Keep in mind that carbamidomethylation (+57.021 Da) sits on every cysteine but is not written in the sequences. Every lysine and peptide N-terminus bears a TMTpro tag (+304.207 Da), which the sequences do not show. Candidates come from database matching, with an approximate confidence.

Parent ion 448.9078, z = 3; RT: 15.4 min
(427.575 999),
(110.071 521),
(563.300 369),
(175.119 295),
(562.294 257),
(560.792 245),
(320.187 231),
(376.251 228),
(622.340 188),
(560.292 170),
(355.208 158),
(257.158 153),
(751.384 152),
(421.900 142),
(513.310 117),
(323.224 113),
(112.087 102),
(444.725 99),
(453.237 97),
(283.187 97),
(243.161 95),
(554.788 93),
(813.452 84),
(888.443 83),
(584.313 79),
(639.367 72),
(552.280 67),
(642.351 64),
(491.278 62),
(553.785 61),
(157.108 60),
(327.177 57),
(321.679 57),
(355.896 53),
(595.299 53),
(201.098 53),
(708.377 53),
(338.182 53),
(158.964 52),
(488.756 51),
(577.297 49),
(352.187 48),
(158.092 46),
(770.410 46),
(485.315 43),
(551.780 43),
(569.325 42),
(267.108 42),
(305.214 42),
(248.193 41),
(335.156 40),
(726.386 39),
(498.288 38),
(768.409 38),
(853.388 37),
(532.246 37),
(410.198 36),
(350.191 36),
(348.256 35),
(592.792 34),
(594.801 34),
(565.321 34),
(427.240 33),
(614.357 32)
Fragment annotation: 175.119 is y(1)+; 352.187 is y(6)++; 376.251 is b(1)+; 513.310 is b(2)+; 257.158 is b(2)++; 642.351 is b(3)+; 321.679 is b(3)++; 350.191 is b(4)++; 770.410 is b(5)+; 157.108 is y(1)-H2O+; 158.092 is y(1)-NH3+; 355.208 is y(3)-CH4SO+; 639.367 is y(6)-CH4SO+; 320.187 is y(6)-CH4SO++; 768.409 is y(7)-CH4SO+; 348.256 is a(1)+; 485.315 is a(2)+; 614.357 is a(3)+; 427.575 is prec-CH4SO+++; 110.071 is H immonium; 112.087 is R-NH3 immonium; 305.214 is cleaved tag
Assignment: AHEGARPM(+15.99)R
Probability: 0.98
Formula: C49[13C]7H94N18[15N]2O16S
Theoretical neutral mass: 1343.7053 Da
Residues whose order the peaks leave open: R6-M8

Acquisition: Source organism: Homo sapiens. Protease: trypsin. Fragmentation was carried out by HCD, with Orbitrap Exploris 480 as the instrument.